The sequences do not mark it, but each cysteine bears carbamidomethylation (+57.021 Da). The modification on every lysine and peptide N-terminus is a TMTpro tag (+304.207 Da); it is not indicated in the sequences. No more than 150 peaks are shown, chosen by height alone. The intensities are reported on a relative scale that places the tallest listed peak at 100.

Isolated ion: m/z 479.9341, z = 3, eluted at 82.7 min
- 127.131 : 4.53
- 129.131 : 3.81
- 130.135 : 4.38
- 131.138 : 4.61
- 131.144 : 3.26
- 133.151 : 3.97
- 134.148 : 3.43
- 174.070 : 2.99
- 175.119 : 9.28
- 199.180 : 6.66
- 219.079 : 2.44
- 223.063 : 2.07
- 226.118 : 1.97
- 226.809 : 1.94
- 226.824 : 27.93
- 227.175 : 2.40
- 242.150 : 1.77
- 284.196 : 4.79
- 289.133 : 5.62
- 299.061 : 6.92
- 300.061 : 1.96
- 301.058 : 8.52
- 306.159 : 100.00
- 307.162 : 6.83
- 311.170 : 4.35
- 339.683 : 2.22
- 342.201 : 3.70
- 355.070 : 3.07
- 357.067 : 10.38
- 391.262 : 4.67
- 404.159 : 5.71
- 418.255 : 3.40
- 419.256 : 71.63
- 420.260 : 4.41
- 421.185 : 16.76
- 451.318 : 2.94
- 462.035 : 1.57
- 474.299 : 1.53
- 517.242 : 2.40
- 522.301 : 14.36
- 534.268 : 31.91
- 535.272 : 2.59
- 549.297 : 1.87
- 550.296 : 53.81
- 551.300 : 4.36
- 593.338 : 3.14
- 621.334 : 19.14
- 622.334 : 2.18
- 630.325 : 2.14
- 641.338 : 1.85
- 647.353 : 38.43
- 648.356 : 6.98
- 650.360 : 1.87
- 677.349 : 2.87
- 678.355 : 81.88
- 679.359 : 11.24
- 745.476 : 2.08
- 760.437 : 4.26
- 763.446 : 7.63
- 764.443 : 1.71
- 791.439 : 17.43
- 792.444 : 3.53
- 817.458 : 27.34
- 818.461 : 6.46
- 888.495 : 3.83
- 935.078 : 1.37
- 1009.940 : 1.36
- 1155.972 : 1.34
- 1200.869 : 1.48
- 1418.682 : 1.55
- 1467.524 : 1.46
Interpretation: NMAGLLIDMR
P(correct): 99%
Modifications: only the fixed ones | Molecular formula: C55[13C]7H109N15[15N]2O17S2 | Calculated monoisotopic mass: 1436.7804 Da | Precursor error: +0.0 ppm | Bonds covered: 9 of 9 | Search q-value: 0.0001 | Protein: Carboxyl-terminal protease (ctpA, Q6MRC0) | Protein positions: 229-238
Peak annotations: 175.119 y1 | 306.159 y2 | 421.185 y3 | 534.268 y4 | 647.353 y5 | 760.437 y6 | 817.458 y7 | 888.495 y8 | 419.256 b1 | 550.296 b2 | 621.334 b3 | 678.355 b4 | 791.439 b5 | 289.133 y2-17 | 404.159 y3-17 | 517.242 y4-17 | 630.325 y5-17 | 391.262 a1 | 522.301 a2 | 593.338 a3 | 650.360 a4 | 763.446 a5 | 199.180 internal LL-28 | 227.175 internal LL | 242.150 internal AGL | 284.196 internal GLL | 342.201 internal LID | 127.131 reporter | 129.131 reporter | 130.135 reporter | 131.138 reporter | 131.144 reporter | 133.151 reporter | 134.148 reporter | 307.162 y2 M+1 | 420.260 b1 M+1 | 535.272 y4 M+1 | 551.300 b2 M+1 | 622.334 b3 M+1 | 648.356 y5 M+1 | 679.359 b4 M+1 | 764.443 a5 M+1 | 792.444 b5 M+1 | 818.461 y7 M+1

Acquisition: The sample was obtained from Bdellovibrio bacteriovorus HD100. Conditions of this sample: strain: HD100 and K-12 MG1655; material: cell pellet; genotype: wild type; medium: Ca/HEPES buffer. Enzyme: trypsin. Measured on Orbitrap Fusion Lumos.